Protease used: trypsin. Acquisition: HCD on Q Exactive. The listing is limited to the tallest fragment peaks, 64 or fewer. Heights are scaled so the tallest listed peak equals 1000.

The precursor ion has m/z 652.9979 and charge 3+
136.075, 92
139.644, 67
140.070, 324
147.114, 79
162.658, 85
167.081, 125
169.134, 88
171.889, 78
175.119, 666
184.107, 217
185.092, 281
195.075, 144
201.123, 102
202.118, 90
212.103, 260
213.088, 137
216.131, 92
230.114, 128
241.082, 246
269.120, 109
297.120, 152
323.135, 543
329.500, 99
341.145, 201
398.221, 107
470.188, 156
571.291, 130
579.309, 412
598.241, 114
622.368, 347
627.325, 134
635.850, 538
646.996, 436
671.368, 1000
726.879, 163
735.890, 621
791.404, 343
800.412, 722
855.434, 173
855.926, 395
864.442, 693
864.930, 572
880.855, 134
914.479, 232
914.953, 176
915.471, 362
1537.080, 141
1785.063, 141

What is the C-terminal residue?
Arginine (R)

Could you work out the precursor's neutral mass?
Applying (m/z − 1.00728) × 3 yields 1955.972 Da.

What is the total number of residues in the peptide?
16 residues.

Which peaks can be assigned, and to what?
{"y1 +R": 175.119, "y5": 622.368, "y7 +YE": 914.479, "y9++ +SR": 579.309, "y10++ +I": 635.850, "y11++ +A": 671.368, "y12++ +E": 735.890, "y13++ +E": 800.412, "y14++ +Q": 864.442, "b2 +QT": 230.114, "y12-H2O++": 726.879, "y13-H2O++": 791.404, "y14-H2O++": 855.434, "y14-NH3++": 855.926, "b2-H2O": 212.103, "b2-NH3": 213.088, "b3-NH3": 341.145, "b4-NH3": 470.188, "a2": 202.118, "precursor-H2O+++": 646.996, "internal-IS": 201.123, "imm(Y)": 136.075}

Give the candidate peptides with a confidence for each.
{"QTQEEAISRYEGYVKR": "almost certain, 99%"}

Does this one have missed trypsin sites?
The number of missed sites is 2: after R9 and K15.

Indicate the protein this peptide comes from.
Pyruvate:ferredoxin oxidoreductase (nifJ, E6MEU9, Pseudoramibacter alactolyticus), residues 1158 to 1173.

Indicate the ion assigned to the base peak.
The peak at m/z 671.368 belongs to y11++, i.e. the last 11 residues (AISRYEGYVKR), charge 2+.